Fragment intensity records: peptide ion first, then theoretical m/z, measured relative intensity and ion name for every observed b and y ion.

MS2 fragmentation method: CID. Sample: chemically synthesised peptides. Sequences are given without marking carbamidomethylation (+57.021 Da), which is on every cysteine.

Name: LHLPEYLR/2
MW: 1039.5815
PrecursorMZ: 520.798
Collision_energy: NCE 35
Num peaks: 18
175.119 1 y1
231.147 1 b4 2+
251.150 45 b2
288.203 1 y2
364.234 67 b3
377.200 1 b6 2+
395.727 1 y6 2+
433.742 1 b7 2+
451.266 2 y3
461.287 1 b4
464.256 20 y7 2+
580.309 1 y4
590.330 1 b5
677.362 100 y5
753.393 1 b6
790.446 71 y6
866.477 1 b7
927.505 1 y7

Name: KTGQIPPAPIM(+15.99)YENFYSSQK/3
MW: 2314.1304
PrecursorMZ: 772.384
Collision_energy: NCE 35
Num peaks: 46
225.121 1 y4 2+
230.150 1 b2
275.171 1 y2
287.171 1 b3
313.187 1 b6 2+
362.203 4 y3
380.187 1 y6 2+
397.232 1 b8 2+
415.230 1 b4
437.209 2 y7 2+
445.758 5 b9 2+
449.235 10 y4
502.300 6 b10 2+
528.314 44 b5
575.818 13 b11 2+
583.262 4 y9 2+
612.299 11 y5
625.367 5 b6
656.779 16 y10 2+
657.350 16 b12 2+
713.321 3 y11 2+
721.871 10 b13 2+
759.367 4 y6
761.848 34 y12 2+
793.457 26 b8
797.366 1 y13 2+
845.893 2 y14 2+
852.427 7 b15 2+
873.410 11 y7
894.419 100 y15 2+
933.958 10 b16 2+
950.961 3 y16 2+
977.474 5 b17 2+
1002.453 9 y8
1003.594 11 b10
1014.990 1 y17 2+
1020.990 1 b18 2+
1043.501 2 y18 2+
1150.629 2 b11
1165.516 13 y9
1312.551 7 y10
1313.692 6 b12
1425.635 1 y11
1442.735 1 b13
1522.688 1 y12
1690.778 1 y14

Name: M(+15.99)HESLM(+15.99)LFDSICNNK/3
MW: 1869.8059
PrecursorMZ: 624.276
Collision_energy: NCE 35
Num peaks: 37
251.092 1 b4 2+
261.156 5 y2
268.118 1 y4 2+
285.102 1 b2
324.660 2 y5 2+
368.176 3 y6 2+
375.199 20 y3
381.151 19 b6 2+
414.144 2 b3
425.690 7 y7 2+
437.694 44 b7 2+
499.224 14 y8 2+
501.176 3 b4
511.228 100 b8 2+
535.229 78 y4
555.766 12 y9 2+
568.741 69 b9 2+
612.257 74 b10 2+
614.260 8 b5
629.284 1 y10 2+
648.313 20 y5
668.799 31 b11 2+
729.342 1 y12 2+
735.345 32 y6
748.815 40 b12 2+
761.296 23 b6
793.863 1 y13 2+
805.836 17 b13 2+
850.372 66 y7
862.857 23 b14 2+
874.380 37 b7
997.441 13 y8
1021.448 7 b8
1110.525 5 y9
1136.475 2 b9
1223.507 2 b10
1336.591 1 b11

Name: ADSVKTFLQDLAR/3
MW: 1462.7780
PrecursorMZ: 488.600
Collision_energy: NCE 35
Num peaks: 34
175.119 2 y1
180.124 1 y3 2+
187.071 13 b2
237.637 1 y4 2+
246.156 10 y2
251.137 1 b5 2+
274.103 2 b3
301.661 16 b6 2+
301.666 16 y5 2+
358.208 8 y6 2+
359.240 12 y3
373.172 3 b4
375.195 1 b7 2+
431.737 9 b8 2+
431.743 9 y7 2+
474.267 52 y4
495.766 2 b9 2+
501.267 1 b5
546.314 47 y9 2+
553.280 5 b10 2+
595.848 15 y10 2+
602.314 33 b6
602.326 33 y5
609.822 3 b11 2+
639.364 100 y11 2+
645.340 1 b12 2+
696.878 6 y12 2+
715.410 2 y6
749.383 5 b7
862.467 6 b8
862.478 6 y7
963.526 1 y8
990.525 1 b9
1105.552 1 b10

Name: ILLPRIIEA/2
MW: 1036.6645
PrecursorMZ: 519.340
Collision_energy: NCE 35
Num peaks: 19
219.098 7 y2
227.175 21 b2
297.210 1 b5 2+
301.187 1 y5 2+
332.182 1 y3
340.259 12 b3
349.713 1 y6 2+
353.752 1 b6 2+
406.255 24 y7 2+
410.294 100 b7 2+
437.312 2 b4
445.266 4 y4
474.816 59 b8 2+
698.420 37 y6
706.497 3 b6
811.504 31 y7
819.581 30 b7
924.588 1 y8
948.624 2 b8

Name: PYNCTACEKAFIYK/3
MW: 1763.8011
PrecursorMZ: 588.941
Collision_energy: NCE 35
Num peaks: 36
212.134 1 y3 2+
261.123 13 b2
285.668 1 y4 2+
310.176 12 y2
321.186 1 y5 2+
375.166 7 b3
385.234 2 y6 2+
423.260 4 y3
449.755 1 y7 2+
529.771 5 y8 2+
535.197 4 b4
562.729 1 b9 2+
565.289 7 y9 2+
570.329 8 y4
598.247 3 b10 2+
636.245 4 b5
641.366 13 y5
671.781 5 b11 2+
695.828 18 y11 2+
707.282 7 b6
752.850 99 y12 2+
769.461 7 y6
809.855 3 b13 2+
834.381 100 y13 2+
867.312 3 b7
898.503 5 y7
996.355 5 b8
1058.534 6 y8
1124.450 1 b9
1129.571 3 y9
1195.487 4 b10
1230.619 3 y10
1342.555 1 b11
1390.649 1 y11
1455.640 1 b12
1504.692 1 y12

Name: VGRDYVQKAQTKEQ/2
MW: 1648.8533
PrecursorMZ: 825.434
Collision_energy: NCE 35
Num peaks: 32
276.119 1 y2
313.198 3 b3
404.214 9 y3
416.730 1 y7 2+
428.225 19 b4
473.759 1 b8 2+
505.262 13 y4
509.277 1 b9 2+
573.307 4 b10 2+
591.289 7 b5
611.825 1 y10 2+
623.831 8 b11 2+
633.320 7 y5
669.338 3 y11 2+
687.878 89 b12 2+
690.357 28 b6
704.357 25 y6
747.389 4 y12 2+
752.399 100 b13 2+
775.900 15 y13 2+
818.416 21 b7
832.452 6 y7
946.510 53 b8
960.511 5 y8
1017.548 27 b9
1059.579 4 y9
1145.606 34 b10
1222.643 20 y10
1246.654 11 b11
1337.670 3 y11
1374.749 3 b12
1503.791 1 b13

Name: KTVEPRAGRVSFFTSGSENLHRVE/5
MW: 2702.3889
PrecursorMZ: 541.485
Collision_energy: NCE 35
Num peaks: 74
148.060 1 y1
165.113 1 b3 2+
202.119 1 y3 2+
218.462 1 y5 3+
230.150 5 b2
247.129 7 y2
256.477 2 y6 3+
261.489 2 b7 3+
270.648 34 y4 2+
278.160 3 b5 2+
280.496 1 b8 3+
299.491 1 y7 3+
327.190 17 y5 2+
329.218 4 b3
332.530 5 b9 3+
347.509 2 y9 3+
356.211 3 b6 2+
365.552 7 b10 3+
376.520 9 y10 3+
384.212 42 y6 2+
391.730 2 b7 2+
394.563 12 b11 3+
403.230 45 y3
410.202 6 y11 3+
420.240 3 b8 2+
443.586 5 b12 3+
448.733 6 y7 2+
458.261 100 b4
459.225 32 y12 3+
492.249 21 y8 2+
498.291 11 b9 2+
508.248 7 y13 3+
526.291 42 b14 3+
540.289 1 y4
570.281 9 y15 3+
574.309 18 b16 3+
591.341 14 b11 2+
603.320 28 b17 3+
622.315 11 y16 3+
646.334 51 b18 3+
653.373 25 y5
664.875 17 b12 2+
665.001 17 y18 3+
688.334 14 y12 2+
711.415 9 b6
717.035 8 y19 3+
722.043 10 b20 3+
738.410 28 b13 2+
761.868 7 y13 2+
767.416 25 y6
767.729 25 b21 3+
782.452 2 b7
788.933 8 b14 2+
792.400 3 y21 3+
805.384 4 y14 2+
819.763 2 b22 3+
825.423 2 y22 3+
832.449 3 b15 2+
839.473 2 b8
852.786 10 b23 3+
854.918 18 y15 2+
859.105 1 y23 3+
860.960 2 b16 2+
896.458 14 y7
968.997 11 b18 2+
983.490 1 y8
995.574 1 b9
1026.019 6 b19 2+
1040.512 1 y9
1082.561 1 b20 2+
1127.544 1 y10
1151.090 1 b21 2+
1228.592 1 y11
1237.630 1 y22 2+

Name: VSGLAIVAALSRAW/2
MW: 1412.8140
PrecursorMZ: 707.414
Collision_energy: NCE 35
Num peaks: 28
205.097 6 y1
244.129 1 b3
276.134 10 y2
357.213 2 b4
428.250 7 b5
432.235 100 y3
437.251 1 y8 2+
519.267 87 y4
529.311 1 y10 2+
541.334 18 b6
569.851 12 b12 2+
605.369 58 b13 2+
614.364 9 y12 2+
632.352 30 y5
640.403 15 b7
703.389 2 y6
711.440 2 b8
774.426 28 y7
782.477 25 b9
873.494 28 y8
895.561 58 b10
982.593 75 b11
986.578 11 y9
1057.615 7 y10
1138.694 27 b12
1170.699 1 y11
1209.731 44 b13
1227.721 2 y12

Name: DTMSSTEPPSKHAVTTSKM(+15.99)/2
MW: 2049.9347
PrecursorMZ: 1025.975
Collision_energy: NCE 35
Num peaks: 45
294.148 1 y2
348.122 1 b3
381.180 2 y3
435.154 2 b4
482.228 4 y4
522.186 1 b5
553.287 1 y10 2+
583.276 9 y5
623.234 2 b6
650.340 12 y12 2+
682.344 4 y6
685.306 2 b13 2+
714.861 1 y13 2+
752.277 8 b7
753.381 7 y7
765.385 2 y14 2+
785.364 2 b15 2+
808.901 5 y15 2+
835.888 3 b16 2+
849.329 1 b8
852.417 8 y16 2+
879.404 6 b17 2+
890.440 11 y8
917.937 5 y17 2+
943.452 42 b18 2+
946.382 1 b9
968.461 30 y18 2+
1018.535 1 y9
1033.414 1 b10
1105.567 3 y10
1161.509 1 b11
1202.620 5 y11
1298.568 1 b12
1299.673 100 y12
1369.605 7 b13
1428.715 4 y13
1468.674 24 b14
1529.763 2 y14
1569.721 6 b15
1616.795 1 y15
1670.769 4 b16
1703.827 1 y16
1757.801 2 b17
1834.867 1 y17
1885.896 1 b18